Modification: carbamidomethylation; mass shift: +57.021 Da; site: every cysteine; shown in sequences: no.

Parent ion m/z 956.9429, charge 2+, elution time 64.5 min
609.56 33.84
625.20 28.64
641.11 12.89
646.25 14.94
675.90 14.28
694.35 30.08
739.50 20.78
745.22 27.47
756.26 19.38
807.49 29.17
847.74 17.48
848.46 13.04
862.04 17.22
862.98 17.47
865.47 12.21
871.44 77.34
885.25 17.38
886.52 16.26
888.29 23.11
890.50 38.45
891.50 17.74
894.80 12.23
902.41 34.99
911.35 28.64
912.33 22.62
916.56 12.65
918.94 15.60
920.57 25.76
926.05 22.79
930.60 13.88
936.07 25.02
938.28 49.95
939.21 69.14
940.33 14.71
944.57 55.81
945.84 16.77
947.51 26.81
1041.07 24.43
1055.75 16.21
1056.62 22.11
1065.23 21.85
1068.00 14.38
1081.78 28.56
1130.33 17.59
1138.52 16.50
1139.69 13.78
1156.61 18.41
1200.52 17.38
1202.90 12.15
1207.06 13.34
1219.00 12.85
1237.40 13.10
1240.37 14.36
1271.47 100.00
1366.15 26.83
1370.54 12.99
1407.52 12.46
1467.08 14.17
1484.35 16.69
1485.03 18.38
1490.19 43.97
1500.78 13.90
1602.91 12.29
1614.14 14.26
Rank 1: LWENVDDGLDFWEFK
Probability correct: 99%
Alternatives: none in contention
Mods: none
Mass error: +1.7 ppm
Matched intensity: 23%
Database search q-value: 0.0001
Order not shown by the fragments: L1-W2, E3-N4, D7-L9, W12-K15
Fragment annotation:
y4	609.56
b5-NH3	625.20
y5	756.26
y13++	807.49
y6	871.44
b8-H2O	911.35
y9	1156.61
y10	1271.47
y11	1370.54

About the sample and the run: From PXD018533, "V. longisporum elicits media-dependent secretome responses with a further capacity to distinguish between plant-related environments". Organism(s): Verticillium longisporum. Experimental condition: strain: Vl43; material: culture supernatant (exoproteome); medium: simulated xylem medium; time: 4 days in test medium after 4 days pre-culture. Protease for the digest: trypsin. Instrument: LTQ Orbitrap Velos; fragmentation: CID. Expect fragment mass errors of up to 0.5 m/z.